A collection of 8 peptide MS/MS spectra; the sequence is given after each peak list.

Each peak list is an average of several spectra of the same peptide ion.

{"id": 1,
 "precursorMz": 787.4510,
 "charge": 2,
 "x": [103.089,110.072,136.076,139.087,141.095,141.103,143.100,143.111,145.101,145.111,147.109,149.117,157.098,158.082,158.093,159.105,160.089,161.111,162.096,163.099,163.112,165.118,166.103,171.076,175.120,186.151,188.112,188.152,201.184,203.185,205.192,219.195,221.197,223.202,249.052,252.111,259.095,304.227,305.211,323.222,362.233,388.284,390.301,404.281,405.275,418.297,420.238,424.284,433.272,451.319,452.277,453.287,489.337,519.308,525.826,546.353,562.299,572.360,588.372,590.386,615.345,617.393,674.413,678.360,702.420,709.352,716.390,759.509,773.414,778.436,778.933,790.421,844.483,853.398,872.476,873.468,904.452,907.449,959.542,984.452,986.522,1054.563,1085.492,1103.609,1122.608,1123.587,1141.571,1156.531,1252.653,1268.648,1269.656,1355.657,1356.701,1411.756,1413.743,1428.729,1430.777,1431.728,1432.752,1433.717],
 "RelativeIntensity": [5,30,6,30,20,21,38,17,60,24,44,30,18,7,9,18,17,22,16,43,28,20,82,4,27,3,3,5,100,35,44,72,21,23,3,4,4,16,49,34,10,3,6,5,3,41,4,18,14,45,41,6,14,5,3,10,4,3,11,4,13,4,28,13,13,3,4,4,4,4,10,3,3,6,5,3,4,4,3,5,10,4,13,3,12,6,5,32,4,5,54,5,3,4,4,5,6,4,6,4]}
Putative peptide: [+304.2054]-FYTGVNHK[+304.2054]
How sure: 90%
Modified residues: an iTRAQ 8-plex tag on the N-terminus and an iTRAQ 8-plex tag on K8
Molecular formula: C59[13C]14H112N18[15N]2O18
Share of listed intensity explained: 18%
Taxon: Escherichia coli
Fragment ions: imm(H) 110.072; imm(Y) 136.076; whole tag 305.211; a1 424.284; y1 451.319; b1 452.277; b1 isotope 453.287; b7^2+ 562.299; y2 588.372; b2 615.345; y3 702.420; b3 716.390; b4 773.414; precursor-H2O^2+ 778.436; precursor-NH3^2+ 778.933; a5 844.483; b5 872.476; b5 isotope 873.468; y6 959.542; b6 986.522; y7 1122.608; b7 1123.587

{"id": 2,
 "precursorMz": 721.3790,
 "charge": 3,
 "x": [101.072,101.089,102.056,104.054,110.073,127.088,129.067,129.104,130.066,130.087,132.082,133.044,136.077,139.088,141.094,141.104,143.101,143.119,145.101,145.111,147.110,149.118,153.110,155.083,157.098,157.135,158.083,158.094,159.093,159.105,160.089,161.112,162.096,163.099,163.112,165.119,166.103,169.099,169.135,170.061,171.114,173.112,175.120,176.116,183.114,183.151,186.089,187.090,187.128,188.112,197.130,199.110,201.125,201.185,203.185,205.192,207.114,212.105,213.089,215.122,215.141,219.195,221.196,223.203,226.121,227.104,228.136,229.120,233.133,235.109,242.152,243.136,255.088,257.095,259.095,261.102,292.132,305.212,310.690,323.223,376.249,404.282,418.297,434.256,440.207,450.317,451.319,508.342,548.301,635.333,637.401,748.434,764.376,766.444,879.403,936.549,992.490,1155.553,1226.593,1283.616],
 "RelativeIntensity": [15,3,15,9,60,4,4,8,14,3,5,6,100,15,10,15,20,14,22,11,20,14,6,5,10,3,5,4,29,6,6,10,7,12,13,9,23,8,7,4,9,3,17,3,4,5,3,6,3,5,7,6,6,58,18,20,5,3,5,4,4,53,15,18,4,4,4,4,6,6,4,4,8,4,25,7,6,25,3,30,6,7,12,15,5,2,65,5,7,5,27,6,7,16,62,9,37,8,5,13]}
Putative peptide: [+304.2054]-ENSEDIYAGIEWK[+304.2054]
How sure: 99%
Modified residues: an iTRAQ 8-plex tag on the N-terminus and an iTRAQ 8-plex tag on K13
Molecular formula: C83[13C]14H148N22[15N]2O31
Share of listed intensity explained: 36%
Taxon: Escherichia coli
Fragment ions: imm(E) 102.056; imm(Y) 136.077; imm(W) 159.093; internal AGI 242.152; internal YAG 292.132; whole tag 305.212; y2-NH3^2+ 310.690; b1 434.256; y1 451.319; b2 548.301; b3 635.333; y2 637.401; y3-H2O 748.434; b4 764.376; y3 766.444; b5 879.403; y5 936.549; b6 992.490; b7 1155.553; b8 1226.593; b9 1283.616

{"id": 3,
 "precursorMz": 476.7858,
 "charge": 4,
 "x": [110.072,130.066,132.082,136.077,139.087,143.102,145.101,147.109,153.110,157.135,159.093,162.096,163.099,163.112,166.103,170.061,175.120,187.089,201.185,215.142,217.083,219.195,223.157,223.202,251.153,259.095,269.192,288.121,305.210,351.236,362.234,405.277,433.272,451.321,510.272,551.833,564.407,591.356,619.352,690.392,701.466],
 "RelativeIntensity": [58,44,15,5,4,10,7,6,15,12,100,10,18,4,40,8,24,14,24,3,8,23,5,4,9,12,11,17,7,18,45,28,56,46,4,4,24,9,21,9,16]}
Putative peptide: [+304.2054]-GAWALTDALHIK[+304.2054]
How sure: 99%
Modified residues: an iTRAQ 8-plex tag on the N-terminus and an iTRAQ 8-plex tag on K12
Molecular formula: C74[13C]14H142N22[15N]2O22
Share of listed intensity explained: 60%
Taxon: Escherichia coli
Fragment ions: imm(H) 110.072; imm(W) 159.093; internal LT 215.142; internal TD 217.083; internal LH-CO 223.157; internal LH 251.153; internal TDA 288.121; whole tag 305.210; y3^2+ 351.236; b1 362.234; a2 405.277; b2 433.272; y1 451.321; y2 564.407; a3 591.356; b3 619.352; b4 690.392; y3 701.466

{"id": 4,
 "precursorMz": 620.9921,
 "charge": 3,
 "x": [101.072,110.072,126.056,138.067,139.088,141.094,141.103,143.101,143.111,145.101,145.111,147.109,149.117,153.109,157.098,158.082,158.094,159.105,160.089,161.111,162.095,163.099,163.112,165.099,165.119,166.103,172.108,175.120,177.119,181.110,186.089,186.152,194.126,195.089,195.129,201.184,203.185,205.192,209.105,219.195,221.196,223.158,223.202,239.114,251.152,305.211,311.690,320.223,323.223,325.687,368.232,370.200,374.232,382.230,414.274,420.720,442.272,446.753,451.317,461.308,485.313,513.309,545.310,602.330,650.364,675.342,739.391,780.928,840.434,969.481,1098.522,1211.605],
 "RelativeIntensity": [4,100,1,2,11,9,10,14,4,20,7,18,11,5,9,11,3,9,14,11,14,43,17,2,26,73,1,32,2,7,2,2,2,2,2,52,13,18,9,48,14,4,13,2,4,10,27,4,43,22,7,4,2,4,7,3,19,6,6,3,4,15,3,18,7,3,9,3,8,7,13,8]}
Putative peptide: [+304.2054]-HAHLEETHGQIER
How sure: 99%
Modified residues: an iTRAQ 8-plex tag on the N-terminus
Molecular formula: C72[13C]7H125N26[15N]O25
Share of listed intensity explained: 32%
Taxon: Escherichia coli
Fragment ions: imm(Q) 101.072; imm(H) 110.072; y1-NH3 158.094; y1 175.120; whole tag 305.211; b3^2+ 325.687; y6^2+ 370.200; b4^2+ 382.230; a1 414.274; y7^2+ 420.720; b1 442.272; b5^2+ 446.753; a2 485.313; b2 513.309; y4 545.310; y5 602.330; b3 650.364; y6 739.391; y7 840.434; y8 969.481; y9 1098.522; y10 1211.605

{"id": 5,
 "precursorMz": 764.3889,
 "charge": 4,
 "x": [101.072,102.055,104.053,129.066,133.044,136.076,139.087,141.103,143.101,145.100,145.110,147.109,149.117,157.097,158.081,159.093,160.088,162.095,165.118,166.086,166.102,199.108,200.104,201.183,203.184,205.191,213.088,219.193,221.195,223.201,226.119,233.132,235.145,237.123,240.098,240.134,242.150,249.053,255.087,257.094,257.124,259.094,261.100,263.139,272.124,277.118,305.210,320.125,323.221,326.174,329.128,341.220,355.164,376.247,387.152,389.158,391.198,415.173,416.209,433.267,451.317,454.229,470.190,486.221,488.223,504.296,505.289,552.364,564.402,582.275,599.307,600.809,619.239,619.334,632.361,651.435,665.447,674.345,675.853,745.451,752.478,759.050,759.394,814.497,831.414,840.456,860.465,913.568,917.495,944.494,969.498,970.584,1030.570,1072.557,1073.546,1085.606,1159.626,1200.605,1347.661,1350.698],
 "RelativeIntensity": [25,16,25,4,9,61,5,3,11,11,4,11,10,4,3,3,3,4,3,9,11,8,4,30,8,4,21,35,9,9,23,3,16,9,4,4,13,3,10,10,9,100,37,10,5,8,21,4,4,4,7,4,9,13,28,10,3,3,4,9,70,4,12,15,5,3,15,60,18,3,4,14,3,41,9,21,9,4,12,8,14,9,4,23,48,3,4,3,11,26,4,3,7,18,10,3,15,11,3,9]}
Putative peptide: [+304.2054]-AENPDIQQFEC[+57.0215]SVFN[+0.9840]GVYVTK[+304.2054]
How sure: 99%
Modified residues: an iTRAQ 8-plex tag on the N-terminus, carbamidomethylation on C11, deamidation on N15 and an iTRAQ 8-plex tag on K21
Molecular formula: C122[13C]14H208N32[15N]2O43S
Share of listed intensity explained: 39%
Taxon: Escherichia coli
Fragment ions: imm(Q) 101.072; imm(E) 102.055; imm(C(cam)) 133.044; imm(Y) 136.076; internal N[+0.9840]GV 272.124; whole tag 305.210; internal FN[+0.9840]G 320.125; internal PDI 326.174; b1 376.247; y1 451.317; internal PDIQ 454.229; b2 505.289; y2 552.364; b3 619.334; y3 651.435; y4 814.497; b5 831.414; y5 913.568; b6 944.494; y6 970.584; b7 1072.557; b7 isotope 1073.546; y7 1085.606; b8 1200.605; b9 1347.661

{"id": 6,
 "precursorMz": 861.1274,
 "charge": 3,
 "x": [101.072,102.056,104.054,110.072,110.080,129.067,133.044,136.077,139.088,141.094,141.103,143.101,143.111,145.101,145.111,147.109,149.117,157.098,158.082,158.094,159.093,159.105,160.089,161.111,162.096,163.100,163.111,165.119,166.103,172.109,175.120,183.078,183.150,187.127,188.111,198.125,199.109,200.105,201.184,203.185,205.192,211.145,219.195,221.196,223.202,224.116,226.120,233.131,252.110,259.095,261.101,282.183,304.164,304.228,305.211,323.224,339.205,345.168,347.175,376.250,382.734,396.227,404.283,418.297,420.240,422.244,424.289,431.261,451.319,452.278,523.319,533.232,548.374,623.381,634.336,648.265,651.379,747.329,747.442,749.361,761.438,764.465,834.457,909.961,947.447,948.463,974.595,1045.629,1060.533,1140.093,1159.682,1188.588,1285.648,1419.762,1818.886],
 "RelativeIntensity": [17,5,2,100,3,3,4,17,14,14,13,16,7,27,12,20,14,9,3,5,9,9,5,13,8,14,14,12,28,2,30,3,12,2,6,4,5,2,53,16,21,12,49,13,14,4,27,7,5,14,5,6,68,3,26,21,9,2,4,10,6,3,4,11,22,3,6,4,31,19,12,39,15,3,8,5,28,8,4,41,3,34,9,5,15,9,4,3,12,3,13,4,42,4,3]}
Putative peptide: [+304.2054]-FAQLPLANHPQITVVDGGDER
How sure: 99%
Modified residues: an iTRAQ 8-plex tag on the N-terminus
Molecular formula: C107[13C]7H181N32[15N]O35
Share of listed intensity explained: 41%
Taxon: Escherichia coli
Fragment ions: imm(Q) 101.072; imm(E) 102.056; imm(H) 110.072; y1-NH3 158.094; y1 175.120; internal PLA 282.183; y2 304.164; whole tag 305.211; internal QLP 339.205; internal PLAN 396.227; a1 424.289; b1 452.278; b2 523.319; y5 533.232; a3 623.381; y6 648.265; b3 651.379; y7 747.329; b4-NH3 747.442; b11^2+ 761.438; b4 764.465; y9 947.447; y9 isotope 948.463; b6 974.595; b7 1045.629; y10 1060.533; b8 1159.682; y11 1188.588; y12 1285.648

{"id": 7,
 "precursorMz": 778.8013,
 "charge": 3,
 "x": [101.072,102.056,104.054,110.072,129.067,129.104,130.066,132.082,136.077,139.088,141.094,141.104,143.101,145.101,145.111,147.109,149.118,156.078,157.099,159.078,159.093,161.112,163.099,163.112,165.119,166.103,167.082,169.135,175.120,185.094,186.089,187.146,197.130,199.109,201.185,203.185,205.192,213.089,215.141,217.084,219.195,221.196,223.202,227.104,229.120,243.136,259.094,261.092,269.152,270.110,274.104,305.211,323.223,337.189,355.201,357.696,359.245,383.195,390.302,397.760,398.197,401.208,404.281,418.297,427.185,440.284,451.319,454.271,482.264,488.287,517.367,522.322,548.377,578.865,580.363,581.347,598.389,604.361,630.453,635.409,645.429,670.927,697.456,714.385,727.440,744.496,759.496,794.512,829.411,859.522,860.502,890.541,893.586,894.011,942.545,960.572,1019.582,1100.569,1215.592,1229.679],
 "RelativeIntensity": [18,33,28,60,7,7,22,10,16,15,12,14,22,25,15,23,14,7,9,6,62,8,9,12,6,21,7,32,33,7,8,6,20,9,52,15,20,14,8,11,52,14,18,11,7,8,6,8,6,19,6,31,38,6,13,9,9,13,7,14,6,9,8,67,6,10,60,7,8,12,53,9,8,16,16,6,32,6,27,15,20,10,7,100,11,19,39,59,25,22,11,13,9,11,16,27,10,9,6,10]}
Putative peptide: [+304.2054]-IGVAVDTPN[+0.9840]GLVVPVFK[+304.2054]
How sure: 98%
Modified residues: an iTRAQ 8-plex tag on the N-terminus, deamidation on N9 and an iTRAQ 8-plex tag on K17
Molecular formula: C95[13C]14H180N24[15N]2O29
Share of listed intensity explained: 23%
Taxon: Escherichia coli
Fragment ions: internal PN[+0.9840]G 270.110; whole tag 305.211; internal PN[+0.9840]GL 383.195; a1 390.302; y4^2+ 397.760; b1 418.297; y1 451.319; internal PN[+0.9840]GLV 482.264; y2 598.389; b4 645.429; y3 697.456; b5 744.496; y4 794.512; b6 859.522; y5 893.586; b7 960.572; b10 1229.679

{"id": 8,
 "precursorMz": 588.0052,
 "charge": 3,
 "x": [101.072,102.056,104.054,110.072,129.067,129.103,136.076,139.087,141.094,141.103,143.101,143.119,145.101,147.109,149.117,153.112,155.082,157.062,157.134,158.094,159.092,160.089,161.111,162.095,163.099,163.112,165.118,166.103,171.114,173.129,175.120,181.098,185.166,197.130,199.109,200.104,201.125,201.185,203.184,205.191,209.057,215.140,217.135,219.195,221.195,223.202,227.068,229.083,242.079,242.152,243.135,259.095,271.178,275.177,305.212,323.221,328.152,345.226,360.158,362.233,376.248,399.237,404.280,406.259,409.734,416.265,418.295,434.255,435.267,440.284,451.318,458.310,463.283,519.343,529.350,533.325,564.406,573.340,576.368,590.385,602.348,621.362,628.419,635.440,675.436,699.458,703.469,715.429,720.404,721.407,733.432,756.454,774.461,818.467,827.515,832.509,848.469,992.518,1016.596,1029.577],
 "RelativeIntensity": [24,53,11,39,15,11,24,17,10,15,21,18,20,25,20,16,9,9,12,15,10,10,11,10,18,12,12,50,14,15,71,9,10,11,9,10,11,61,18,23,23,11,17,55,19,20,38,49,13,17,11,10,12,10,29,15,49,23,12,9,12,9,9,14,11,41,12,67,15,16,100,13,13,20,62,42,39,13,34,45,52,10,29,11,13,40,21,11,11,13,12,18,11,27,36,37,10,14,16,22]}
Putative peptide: [+304.2054]-EVSLN[+0.9840]SGAAVLAGLR
How sure: 99%
Modified residues: an iTRAQ 8-plex tag on the N-terminus and deamidation on N5
Molecular formula: C69[13C]7H132N21[15N]O25
Share of listed intensity explained: 31%
Taxon: Escherichia coli
Fragment ions: imm(E) 102.056; y1-NH3 158.094; y1 175.120; internal GAA 200.104; internal AAV 242.152; y2-NH3 271.178; whole tag 305.212; y3 345.226; y4-NH3 399.237; a1 406.259; y4 416.265; b1 434.255; y5 529.350; b2 533.325; b3-H2O 602.348; y6 628.419; y7 699.458; b4-H2O 715.429; b4 733.432; y9 827.515; b5 848.469; b7 992.518; y11 1029.577

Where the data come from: The analysed material came from Escherichia coli. The method of fragmentation was HCD.